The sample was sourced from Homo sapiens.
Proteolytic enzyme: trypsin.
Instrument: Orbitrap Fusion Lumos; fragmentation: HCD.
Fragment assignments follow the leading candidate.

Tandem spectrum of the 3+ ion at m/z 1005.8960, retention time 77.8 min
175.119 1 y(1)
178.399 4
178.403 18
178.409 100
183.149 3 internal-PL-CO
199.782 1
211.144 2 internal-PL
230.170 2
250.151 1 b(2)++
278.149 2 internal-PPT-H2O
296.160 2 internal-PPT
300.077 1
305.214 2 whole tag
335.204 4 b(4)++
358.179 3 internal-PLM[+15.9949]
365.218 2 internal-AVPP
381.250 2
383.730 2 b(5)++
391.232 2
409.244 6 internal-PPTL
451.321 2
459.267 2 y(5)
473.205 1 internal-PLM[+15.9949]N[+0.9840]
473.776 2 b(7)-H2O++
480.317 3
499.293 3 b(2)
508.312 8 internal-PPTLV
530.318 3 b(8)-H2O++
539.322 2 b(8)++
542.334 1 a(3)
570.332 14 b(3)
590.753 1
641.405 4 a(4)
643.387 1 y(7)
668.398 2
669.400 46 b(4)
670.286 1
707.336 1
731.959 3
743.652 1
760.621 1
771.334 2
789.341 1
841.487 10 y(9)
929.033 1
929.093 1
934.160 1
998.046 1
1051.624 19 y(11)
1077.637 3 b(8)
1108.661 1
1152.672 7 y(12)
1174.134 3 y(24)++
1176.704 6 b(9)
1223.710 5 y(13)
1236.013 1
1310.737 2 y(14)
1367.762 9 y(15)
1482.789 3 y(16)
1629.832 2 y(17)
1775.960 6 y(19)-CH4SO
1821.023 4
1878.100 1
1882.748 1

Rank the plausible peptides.
1) [+304.2071]-GHAVPPTLVPLM[+15.9949]N[+0.9840]GSATPLPTALGLGGR	98%

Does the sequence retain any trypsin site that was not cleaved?
None were missed.

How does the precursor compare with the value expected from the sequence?
The expected m/z is 1005.8922, making the error +3.8 ppm.

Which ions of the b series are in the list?
b2, b3, b4, b5, b8 and b9.

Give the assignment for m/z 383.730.
The annotation at m/z 383.730 is b(5)++, which stands for the first 5 residues (GHAVP), charge 2+.